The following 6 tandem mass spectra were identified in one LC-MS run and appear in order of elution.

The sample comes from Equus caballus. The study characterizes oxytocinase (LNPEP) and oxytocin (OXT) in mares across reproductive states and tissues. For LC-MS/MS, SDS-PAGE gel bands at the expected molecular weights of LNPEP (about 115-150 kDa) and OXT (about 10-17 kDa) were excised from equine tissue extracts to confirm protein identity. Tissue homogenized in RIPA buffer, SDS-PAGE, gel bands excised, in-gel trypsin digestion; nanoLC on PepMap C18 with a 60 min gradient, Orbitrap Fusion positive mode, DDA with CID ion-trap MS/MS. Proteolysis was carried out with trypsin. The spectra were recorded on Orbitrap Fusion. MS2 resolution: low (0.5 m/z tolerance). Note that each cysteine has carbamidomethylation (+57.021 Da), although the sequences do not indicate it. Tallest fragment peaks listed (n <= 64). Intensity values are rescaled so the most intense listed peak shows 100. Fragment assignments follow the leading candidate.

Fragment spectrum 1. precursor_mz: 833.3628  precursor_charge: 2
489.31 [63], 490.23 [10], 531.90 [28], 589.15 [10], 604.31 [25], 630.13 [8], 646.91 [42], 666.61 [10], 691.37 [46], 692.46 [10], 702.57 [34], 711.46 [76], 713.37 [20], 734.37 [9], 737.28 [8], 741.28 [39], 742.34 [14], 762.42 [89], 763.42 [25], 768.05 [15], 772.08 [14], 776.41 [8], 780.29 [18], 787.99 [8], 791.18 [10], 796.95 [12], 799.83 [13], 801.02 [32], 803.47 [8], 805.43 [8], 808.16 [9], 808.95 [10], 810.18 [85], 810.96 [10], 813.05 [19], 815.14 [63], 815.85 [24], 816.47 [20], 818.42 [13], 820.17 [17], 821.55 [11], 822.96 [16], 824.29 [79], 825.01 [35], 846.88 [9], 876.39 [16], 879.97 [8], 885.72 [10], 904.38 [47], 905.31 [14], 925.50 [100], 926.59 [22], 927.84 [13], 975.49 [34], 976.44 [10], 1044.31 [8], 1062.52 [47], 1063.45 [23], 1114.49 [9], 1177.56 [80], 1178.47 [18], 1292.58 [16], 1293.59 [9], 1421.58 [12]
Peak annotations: 489.31 is y5, 691.37 is y7, 762.42 is y8, 925.50 is y9, 1062.52 is y10, 1177.56 is y11, 1292.58 is y12, 646.91 is y12 2+, 1421.58 is y13, 711.46 is y13 2+, 768.05 is y14 2+, 741.28 is b6, 904.38 is b7, 975.49 is b8, 737.28 is b14-H2O 2+, 713.37 is a6, 876.39 is a7, 531.90 is y10 2+ or b9 2+, 604.31 is b5 or y6, 824.29 is p-H2O 2+, 490.23 is y5 M+1, 692.46 is y7 M+1, 742.34 is b6 M+1, 763.42 is y8 M+1, 905.31 is b7 M+1, 926.59 is y9 M+1, 976.44 is b8 M+1, 1063.45 is y10 M+1, 1178.47 is y11 M+1, 1293.59 is y12 M+1
Plausible peptides: {"MIEDDHYASDTAAAR": 0.99}

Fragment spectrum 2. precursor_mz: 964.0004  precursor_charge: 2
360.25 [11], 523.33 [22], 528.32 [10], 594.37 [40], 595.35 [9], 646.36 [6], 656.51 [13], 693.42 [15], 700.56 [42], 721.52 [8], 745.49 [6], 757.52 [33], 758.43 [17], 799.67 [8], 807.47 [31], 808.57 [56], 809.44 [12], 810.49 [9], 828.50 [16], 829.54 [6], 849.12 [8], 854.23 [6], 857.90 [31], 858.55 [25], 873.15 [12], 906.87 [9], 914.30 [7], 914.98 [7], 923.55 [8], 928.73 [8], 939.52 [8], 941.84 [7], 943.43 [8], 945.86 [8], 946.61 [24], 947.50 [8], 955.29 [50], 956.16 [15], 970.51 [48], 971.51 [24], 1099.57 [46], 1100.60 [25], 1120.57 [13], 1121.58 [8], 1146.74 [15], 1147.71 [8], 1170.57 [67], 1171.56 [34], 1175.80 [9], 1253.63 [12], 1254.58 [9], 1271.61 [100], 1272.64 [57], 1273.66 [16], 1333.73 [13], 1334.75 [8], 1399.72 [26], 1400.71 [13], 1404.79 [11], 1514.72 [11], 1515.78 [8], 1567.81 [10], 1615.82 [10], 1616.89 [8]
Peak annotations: 360.25 is y3, 523.33 is y4, 594.37 is y5, 693.42 is y6, 807.47 is y7, 970.51 is y8, 1099.57 is y9, 1170.57 is y10, 1271.61 is y11, 1399.72 is y12, 700.56 is y12 2+, 1514.72 is y13, 1615.82 is y14, 808.57 is y14 2+, 857.90 is y15 2+, 528.32 is b5, 656.51 is b6, 757.52 is b7, 828.50 is b8, 1120.57 is b10, 1333.73 is b12, 1404.79 is b13, 1567.81 is b14, 1253.63 is y11-H2O, 849.12 is y15-H2O 2+, 939.52 is b9-H2O, 955.29 is p-H2O 2+, 595.35 is y5 M+1, 758.43 is b7 M+1, 829.54 is b8 M+1, 971.51 is y8 M+1, 1100.60 is y9 M+1, 1121.58 is b10 M+1, 1171.56 is y10 M+1, 1272.64 is y11 M+1, 1334.75 is b12 M+1, 1400.71 is y12 M+1, 1515.78 is y13 M+1, 1616.89 is y14 M+1
Plausible peptides: {"VLVTDKTAEYNVAYGQR": 0.99}

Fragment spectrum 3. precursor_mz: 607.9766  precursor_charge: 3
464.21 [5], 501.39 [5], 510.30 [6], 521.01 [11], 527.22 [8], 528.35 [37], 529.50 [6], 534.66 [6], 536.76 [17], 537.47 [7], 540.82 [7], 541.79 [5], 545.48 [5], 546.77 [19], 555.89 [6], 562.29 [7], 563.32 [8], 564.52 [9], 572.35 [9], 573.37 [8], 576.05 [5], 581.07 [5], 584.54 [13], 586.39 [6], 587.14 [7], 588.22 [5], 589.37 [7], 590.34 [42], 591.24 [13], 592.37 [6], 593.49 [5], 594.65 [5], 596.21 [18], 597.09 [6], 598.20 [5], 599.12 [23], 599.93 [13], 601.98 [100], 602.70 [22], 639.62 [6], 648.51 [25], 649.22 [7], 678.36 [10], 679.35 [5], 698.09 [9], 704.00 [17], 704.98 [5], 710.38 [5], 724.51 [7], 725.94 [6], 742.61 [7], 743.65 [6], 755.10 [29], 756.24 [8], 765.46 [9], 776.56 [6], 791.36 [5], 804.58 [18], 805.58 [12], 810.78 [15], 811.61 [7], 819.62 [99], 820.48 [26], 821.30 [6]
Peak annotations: 648.51 is y11 2+, 698.09 is y12 2+, 755.10 is y13 2+, 819.62 is y14 2+, 527.22 is b5, 599.12 is b10 2+, 765.46 is b7-H2O, 584.54 is y10 2+ or y15 3+, 601.98 is p-H2O 3+
Plausible peptides: {"AIENVQQIYHGTYTGK": 0.90}

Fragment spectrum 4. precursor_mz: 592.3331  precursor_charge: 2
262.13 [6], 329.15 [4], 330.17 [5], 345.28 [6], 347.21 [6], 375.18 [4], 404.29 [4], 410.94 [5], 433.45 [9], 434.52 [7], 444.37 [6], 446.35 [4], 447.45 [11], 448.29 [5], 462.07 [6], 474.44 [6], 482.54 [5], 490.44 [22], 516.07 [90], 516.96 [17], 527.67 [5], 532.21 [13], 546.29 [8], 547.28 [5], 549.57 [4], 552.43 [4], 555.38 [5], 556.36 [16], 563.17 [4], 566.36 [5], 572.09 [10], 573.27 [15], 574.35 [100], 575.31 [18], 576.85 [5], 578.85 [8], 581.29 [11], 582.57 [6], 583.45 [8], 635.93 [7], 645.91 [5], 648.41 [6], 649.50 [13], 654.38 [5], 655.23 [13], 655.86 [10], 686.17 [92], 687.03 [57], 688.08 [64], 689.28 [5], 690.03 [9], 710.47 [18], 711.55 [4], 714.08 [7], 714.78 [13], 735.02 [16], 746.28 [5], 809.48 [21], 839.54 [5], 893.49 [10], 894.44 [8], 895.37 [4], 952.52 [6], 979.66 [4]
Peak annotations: 345.28 is y3, 444.37 is y4, 581.29 is y5, 710.47 is y6, 809.48 is y7, 979.66 is y9, 490.44 is y9 2+, 262.13 is b3, 375.18 is b4, 474.44 is b5, 839.54 is b8, 952.52 is b9, 347.21 is a4, 583.45 is p-H2O 2+, 711.55 is y6 M+1
Plausible peptides: {"GFGLVEHVLGR": 0.90}

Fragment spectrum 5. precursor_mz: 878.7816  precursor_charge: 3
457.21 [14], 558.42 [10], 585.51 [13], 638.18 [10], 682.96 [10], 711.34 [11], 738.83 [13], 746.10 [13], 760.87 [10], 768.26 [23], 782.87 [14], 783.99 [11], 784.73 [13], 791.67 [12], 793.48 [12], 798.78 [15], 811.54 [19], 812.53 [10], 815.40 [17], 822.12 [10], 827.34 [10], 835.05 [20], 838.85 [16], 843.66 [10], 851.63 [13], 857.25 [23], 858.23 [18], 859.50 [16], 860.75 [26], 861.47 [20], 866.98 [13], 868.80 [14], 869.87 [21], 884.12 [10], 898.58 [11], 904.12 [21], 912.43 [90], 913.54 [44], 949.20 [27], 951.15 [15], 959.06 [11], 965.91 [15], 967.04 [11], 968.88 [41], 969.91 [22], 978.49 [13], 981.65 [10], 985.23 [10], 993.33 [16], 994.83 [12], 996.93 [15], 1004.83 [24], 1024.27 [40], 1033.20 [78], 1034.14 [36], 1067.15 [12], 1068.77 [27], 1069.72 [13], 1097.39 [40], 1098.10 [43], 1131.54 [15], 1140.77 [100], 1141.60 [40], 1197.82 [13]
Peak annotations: 827.34 is y16 2+, 884.12 is y17 2+, 912.43 is y18 2+, 968.88 is y19 2+, 1004.83 is y20 2+, 1033.20 is y21 2+, 1068.77 is y22 2+, 1097.39 is y23 2+, 1140.77 is y24 2+, 811.54 is b10, 981.65 is b12, 791.67 is b18 2+, 993.33 is b22 2+, 978.49 is y9-H2O, 793.48 is b10-H2O, 812.53 is b10 M+1
Plausible peptides: {"LGALSGAGALGLATYGAHGAQFPDAYGK": 0.90}

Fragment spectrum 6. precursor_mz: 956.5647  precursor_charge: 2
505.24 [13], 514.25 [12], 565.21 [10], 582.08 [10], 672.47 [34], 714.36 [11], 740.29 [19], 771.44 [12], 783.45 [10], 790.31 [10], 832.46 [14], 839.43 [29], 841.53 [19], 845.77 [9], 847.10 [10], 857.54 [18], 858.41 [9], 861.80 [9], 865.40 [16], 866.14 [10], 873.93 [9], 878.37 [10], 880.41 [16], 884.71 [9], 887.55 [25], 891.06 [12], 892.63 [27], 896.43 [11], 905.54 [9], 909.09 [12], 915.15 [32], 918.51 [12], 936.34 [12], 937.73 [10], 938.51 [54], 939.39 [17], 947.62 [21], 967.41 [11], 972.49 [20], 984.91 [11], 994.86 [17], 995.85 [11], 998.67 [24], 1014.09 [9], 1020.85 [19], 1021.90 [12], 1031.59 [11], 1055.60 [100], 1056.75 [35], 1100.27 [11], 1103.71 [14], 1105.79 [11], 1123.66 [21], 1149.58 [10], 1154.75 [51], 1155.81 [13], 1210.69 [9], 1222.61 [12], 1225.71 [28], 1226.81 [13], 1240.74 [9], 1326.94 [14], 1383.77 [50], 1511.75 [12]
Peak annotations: 514.25 is y4, 672.47 is y6, 771.44 is y7, 884.71 is y8, 998.67 is y10, 1055.60 is y11, 1154.75 is y12, 1225.71 is y13, 1326.94 is y14, 1383.77 is y15, 857.54 is b10, 1240.74 is b15, 1511.75 is b18, 839.43 is b10-H2O, 896.43 is b11-H2O, 1123.66 is b14-H2O, 1222.61 is b15-H2O, 740.29 is b9-H2O or y16-H2O 2+, 947.62 is p-H2O 2+, 858.41 is b10 M+1, 1056.75 is y11 M+1, 1155.81 is y12 M+1, 1226.81 is y13 M+1
Plausible peptides: {"ALGSSIGTAVGGGLVTGLILR": 0.99}